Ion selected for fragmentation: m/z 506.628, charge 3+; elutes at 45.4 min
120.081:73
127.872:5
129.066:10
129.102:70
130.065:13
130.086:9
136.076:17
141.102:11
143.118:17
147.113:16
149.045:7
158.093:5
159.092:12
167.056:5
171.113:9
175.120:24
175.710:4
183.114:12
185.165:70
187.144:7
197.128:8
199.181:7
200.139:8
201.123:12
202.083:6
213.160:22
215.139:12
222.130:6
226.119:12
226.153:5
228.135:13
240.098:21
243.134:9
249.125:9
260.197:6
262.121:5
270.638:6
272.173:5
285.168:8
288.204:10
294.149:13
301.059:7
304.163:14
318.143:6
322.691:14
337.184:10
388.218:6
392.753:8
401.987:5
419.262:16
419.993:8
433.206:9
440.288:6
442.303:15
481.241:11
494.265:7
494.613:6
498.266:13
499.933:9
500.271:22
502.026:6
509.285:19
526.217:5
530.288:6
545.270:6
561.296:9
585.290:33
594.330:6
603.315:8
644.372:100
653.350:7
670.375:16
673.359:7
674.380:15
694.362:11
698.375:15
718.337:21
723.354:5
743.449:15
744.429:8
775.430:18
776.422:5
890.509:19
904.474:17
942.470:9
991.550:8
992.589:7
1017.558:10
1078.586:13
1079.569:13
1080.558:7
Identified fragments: [(147.113, "y(1)"), (419.262, "y(4)"), (644.372, "y(6)"), (322.691, "y(6)++"), (743.449, "y(7)"), (890.509, "y(8)"), (991.550, "y(9)"), (1078.586, "y(10)"), (653.350, "y(12)++"), (213.160, "b(2)"), (440.288, "b(4)"), (775.430, "b(7)"), (129.102, "y(1)-H2O"), (130.086, "y(1)-NH3"), (530.288, "y(5)-NH3"), (185.165, "a(2)"), (498.266, "internal-PQSGK"), (120.081, "imm F")]
Best match: LVLNSTFVPQSGKK (confidence 0.99)
Formula: C69H116N18O20 | Calculated monoisotopic mass: 1516.8613 Da | Matched intensity: 40% | Bond coverage: 8 of 13 | Residues the ladder does not order: L1-V2, L3-N4, P9-Q10, S11-K13

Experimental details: Proteins were proteolysed with trypsin. Instrument of acquisition: Q Exactive HF.